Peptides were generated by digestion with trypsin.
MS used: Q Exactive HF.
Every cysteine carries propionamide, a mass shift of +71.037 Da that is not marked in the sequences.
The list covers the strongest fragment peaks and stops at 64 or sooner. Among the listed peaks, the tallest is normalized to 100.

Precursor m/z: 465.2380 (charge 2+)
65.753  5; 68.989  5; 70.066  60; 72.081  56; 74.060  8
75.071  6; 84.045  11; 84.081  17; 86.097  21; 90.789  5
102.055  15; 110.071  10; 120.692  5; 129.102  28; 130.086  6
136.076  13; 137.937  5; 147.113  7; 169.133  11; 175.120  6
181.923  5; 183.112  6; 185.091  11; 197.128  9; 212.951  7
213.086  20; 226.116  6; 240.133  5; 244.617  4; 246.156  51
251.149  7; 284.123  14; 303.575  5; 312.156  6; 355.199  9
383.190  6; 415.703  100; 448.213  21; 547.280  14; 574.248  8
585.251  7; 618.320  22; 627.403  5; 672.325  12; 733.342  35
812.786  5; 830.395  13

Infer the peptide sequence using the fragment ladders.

The neutral mass calculated from the precursor m/z 465.2380 and charge 2+ is 928.461 Da.

y-ion ladder, read starting at the C-terminus, from H2O plus a proton (19.018):
y1 175.120: +156.102 = R
y2 246.156: +71.036 = A
y4 448.213: +202.057 = possibly D + S (order not shown)
y5 547.280: +99.067 = V
y6 618.320: +71.040 = A
y7 733.342: +115.022 = D
y8 830.395: +97.053 = P
MH+ exceeds the last y ion by 99.07, corresponding to V

b-ion ladder, read starting at the N-terminus, from a single proton (1.007):
b2 197.128: +196.121 = possibly P + V (order not shown)
b3 312.156: +115.028 = D
b4 383.190: +71.034 = A

The steps fix VPDAV[202.057]AR, where a mass stands for residues that they leave open.

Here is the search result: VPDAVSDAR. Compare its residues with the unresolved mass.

The gap of 202.057 is SD, calculated 202.059.
The whole peptide comes to 928.461 Da, against 928.461 measured.

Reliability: high, 99%
What each peak is:
imm. P	70.07
imm. V	72.08
a2	169.13
y1	175.12
internal PD-28	185.09
b2	197.13
internal PD	213.09
y2	246.16
internal PDA	284.12
b3	312.16
a4	355.20
b4	383.19
y8^2+	415.70
y4	448.21
y5	547.28
internal PDAVSD	585.25
y6	618.32
y7	733.34
y8	830.40